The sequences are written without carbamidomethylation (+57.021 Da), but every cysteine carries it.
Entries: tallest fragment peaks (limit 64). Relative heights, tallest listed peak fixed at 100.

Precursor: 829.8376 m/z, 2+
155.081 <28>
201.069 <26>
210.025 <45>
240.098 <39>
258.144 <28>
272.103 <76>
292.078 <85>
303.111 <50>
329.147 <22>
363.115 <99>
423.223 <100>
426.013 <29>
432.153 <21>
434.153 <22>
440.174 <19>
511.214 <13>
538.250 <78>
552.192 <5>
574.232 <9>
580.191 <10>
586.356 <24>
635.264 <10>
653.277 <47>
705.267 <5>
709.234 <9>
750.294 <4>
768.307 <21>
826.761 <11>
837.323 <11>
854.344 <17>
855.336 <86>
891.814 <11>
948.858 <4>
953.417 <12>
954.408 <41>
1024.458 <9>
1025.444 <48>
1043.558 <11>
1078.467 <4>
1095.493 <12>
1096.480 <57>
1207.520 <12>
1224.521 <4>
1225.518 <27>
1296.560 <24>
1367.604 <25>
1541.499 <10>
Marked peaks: y2-H2O = 258.144 | b2 = 292.078 | internal CAA = 303.111 | b3 = 363.115 | y3 = 423.223 | internal CAAE = 432.153 | b4 = 434.153 | y4 = 538.250 | y5-H2O = 635.264 | y5 = 653.277 | b7 = 705.267 | y6-H2O = 750.294 | y6 = 768.307 | y7-H2O = 837.323 | y7 = 855.336 | y8 = 954.408 | y9 = 1025.444 | y10-H2O = 1078.467 | y10 = 1096.480 | y11-H2O = 1207.520 | y11 = 1225.518 | y12 = 1296.560 | y13 = 1367.604
Sequence: MCAAEAAVSDDS(fo)FEK (highly likely)
Formula: C67H103N17O28S2; Calculated monoisotopic mass: 1657.6600 Da; Matched intensity: 67%; Backbone bonds with an ion: 11 of 14; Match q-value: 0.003; Protein: Albumin 1 (alb1, P21848); Species: Salmo salar; Neutral mass: 1657.661 Da

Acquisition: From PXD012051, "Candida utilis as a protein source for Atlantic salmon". The sample derives from Salmo salar. Sample details: material: blood plasma. Proteolytic enzyme: trypsin. Instrument: Q Exactive.